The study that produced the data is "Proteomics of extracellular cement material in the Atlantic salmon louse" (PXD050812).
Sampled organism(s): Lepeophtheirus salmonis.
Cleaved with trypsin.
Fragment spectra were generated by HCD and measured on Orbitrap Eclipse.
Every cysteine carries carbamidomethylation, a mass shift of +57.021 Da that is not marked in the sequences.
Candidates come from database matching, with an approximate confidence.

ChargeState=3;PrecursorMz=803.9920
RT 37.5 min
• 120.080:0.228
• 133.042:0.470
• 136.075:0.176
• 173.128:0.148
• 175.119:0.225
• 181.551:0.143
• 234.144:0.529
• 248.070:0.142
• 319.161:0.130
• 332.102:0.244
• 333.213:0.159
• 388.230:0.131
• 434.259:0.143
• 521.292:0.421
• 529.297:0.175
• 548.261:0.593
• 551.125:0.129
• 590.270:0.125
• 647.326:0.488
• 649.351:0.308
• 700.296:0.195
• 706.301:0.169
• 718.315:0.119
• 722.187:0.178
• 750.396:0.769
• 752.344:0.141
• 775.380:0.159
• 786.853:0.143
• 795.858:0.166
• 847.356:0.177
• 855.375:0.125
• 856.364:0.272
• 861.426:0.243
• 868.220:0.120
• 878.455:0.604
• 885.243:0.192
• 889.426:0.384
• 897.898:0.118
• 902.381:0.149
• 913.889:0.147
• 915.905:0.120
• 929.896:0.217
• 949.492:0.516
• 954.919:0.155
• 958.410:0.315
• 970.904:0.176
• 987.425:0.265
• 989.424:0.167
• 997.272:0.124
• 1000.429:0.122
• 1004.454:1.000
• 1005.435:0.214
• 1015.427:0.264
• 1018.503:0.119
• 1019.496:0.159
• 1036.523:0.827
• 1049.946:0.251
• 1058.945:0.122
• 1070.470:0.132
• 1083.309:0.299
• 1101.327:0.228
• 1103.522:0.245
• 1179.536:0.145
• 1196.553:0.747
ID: GNCCDDYESLCSAQTQSTVSK (very high, 99%)
Mass error: +0.9 ppm; Explained intensity: 48%; Backbone bonds with an ion: 14 of 20; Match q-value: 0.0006; Source protein: ENDOU (LSAA_9773, A0A7R8CXY6); Order not fixed by the main ion series: G1-C3, C4-D6, E8-S9, S20-K21
Fragment ions: 133.042 immonium C(cam) | 136.075 immonium Y | 234.144 y2 | 248.070 int CS | 332.102 b3 | 333.213 y3 | 434.259 y4 | 521.292 y5 | 551.125 int CCDD | 590.270 y11-NH3++ | 649.351 y6 | 722.187 b6 | 750.396 y7 | 861.426 y8-NH3 | 868.220 b7-NH3 | 878.455 y8 | 885.243 b7 | 949.492 y9 | 997.272 b8-NH3 | 1019.496 y10-NH3 | 1036.523 y10 | 1083.309 b9-H2O | 1101.327 b9 | 1179.536 y11-NH3 | 1196.553 y11